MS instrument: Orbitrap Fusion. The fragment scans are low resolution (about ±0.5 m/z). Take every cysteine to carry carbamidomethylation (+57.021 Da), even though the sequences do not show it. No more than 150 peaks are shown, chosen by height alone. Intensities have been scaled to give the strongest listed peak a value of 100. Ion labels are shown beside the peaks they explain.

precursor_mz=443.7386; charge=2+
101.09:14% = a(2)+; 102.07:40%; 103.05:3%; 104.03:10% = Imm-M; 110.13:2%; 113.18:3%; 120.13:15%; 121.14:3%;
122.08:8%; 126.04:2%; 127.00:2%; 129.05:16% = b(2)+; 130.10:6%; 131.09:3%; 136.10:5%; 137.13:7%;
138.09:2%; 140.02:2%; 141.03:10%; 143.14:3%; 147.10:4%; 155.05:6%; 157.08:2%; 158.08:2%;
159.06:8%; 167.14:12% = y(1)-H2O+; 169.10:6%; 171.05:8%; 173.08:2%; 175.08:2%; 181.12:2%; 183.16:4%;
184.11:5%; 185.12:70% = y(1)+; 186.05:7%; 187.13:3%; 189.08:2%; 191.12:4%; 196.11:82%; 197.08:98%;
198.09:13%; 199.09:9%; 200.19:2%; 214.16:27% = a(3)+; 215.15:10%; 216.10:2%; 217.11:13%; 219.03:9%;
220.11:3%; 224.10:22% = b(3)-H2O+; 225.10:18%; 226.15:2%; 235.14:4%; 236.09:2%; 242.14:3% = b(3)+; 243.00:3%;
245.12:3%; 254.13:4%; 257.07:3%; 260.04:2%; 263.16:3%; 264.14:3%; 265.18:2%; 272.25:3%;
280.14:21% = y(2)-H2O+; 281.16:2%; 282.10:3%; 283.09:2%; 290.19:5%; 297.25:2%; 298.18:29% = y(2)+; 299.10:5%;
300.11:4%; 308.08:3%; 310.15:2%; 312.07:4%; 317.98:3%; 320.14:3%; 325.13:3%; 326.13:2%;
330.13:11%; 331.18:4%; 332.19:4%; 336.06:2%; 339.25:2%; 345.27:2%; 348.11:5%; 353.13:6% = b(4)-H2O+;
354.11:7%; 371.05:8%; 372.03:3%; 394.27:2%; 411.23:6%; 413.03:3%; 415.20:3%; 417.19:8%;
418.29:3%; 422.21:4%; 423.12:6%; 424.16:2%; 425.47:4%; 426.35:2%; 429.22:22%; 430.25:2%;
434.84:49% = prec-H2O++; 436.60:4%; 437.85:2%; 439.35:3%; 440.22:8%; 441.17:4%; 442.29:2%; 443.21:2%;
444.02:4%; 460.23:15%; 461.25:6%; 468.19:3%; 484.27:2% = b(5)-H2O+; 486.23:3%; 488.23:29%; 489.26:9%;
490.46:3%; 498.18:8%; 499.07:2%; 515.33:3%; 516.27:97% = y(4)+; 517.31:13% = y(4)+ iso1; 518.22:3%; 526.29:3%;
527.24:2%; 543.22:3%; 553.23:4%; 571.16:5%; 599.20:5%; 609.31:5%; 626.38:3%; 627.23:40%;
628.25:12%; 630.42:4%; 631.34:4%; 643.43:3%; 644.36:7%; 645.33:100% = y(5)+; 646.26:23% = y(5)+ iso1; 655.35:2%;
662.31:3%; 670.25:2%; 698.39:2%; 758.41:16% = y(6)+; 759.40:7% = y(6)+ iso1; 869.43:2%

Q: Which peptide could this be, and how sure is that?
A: AGLEMSLR[+10.0083] - 85% / AGLESMLR[+10.0083] - 15%
These differ by one swap of neighbours.

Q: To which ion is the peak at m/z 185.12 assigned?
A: The ion y(1)+ gives the peak at m/z 185.12; it corresponds to the last residue (R), charge 1+.

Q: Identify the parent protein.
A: FERM and PDZ domain-containing protein 3 (FRMPD3, Q5JV73), residues 908 to 915.